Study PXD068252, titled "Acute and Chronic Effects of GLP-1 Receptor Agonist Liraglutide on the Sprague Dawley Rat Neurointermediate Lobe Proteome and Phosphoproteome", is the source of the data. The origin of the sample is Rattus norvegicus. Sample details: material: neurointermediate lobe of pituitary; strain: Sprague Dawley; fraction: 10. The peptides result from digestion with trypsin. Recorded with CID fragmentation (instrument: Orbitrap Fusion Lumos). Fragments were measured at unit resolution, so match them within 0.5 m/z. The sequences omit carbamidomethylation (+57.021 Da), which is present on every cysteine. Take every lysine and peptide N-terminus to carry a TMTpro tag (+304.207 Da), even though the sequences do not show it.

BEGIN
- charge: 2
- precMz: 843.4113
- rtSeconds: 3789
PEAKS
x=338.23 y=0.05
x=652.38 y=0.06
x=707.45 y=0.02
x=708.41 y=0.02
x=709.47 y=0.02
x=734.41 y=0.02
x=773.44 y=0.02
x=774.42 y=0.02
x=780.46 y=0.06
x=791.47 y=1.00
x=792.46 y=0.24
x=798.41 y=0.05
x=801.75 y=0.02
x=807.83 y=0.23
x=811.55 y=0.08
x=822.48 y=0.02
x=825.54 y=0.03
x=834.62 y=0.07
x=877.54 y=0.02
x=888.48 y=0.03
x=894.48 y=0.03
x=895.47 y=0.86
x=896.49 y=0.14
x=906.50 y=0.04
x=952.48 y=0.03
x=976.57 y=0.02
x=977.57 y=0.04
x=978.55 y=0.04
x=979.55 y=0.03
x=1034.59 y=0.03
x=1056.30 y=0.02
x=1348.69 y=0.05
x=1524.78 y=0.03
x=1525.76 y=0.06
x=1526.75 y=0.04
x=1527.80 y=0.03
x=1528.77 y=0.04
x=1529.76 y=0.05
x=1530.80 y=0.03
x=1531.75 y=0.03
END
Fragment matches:
- y2, 338.23
- b3, 652.38
- y6, 734.41
- y7-18, 773.44
- b4, 780.46
- y7, 791.47
- y7 M+1, 792.46
- precursor-18^2, 834.62
- b5-18, 877.54
- y8-18, 888.48
- b5, 895.47
- b5 M+1, 896.49
- y8, 906.50
- b6, 952.48
- y9, 1034.59
- b10, 1348.69
Match: SMEQN(deam)GPGLEYR
ID confidence: highly likely
Other contenders: none close
Chemical formula: C65[13C]7H113N17[15N]2O25S | Monoisotopic mass: 1684.8051 Da | Matched intensity: 73% | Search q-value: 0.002 | Protein: Neural cell adhesion molecule L1-like protein (Chl1, M0RC17) | Location: 752-763 | Taxon: Rattus norvegicus | Order not fixed by the main ion series: S1-E3, P7-E10, Y11-R12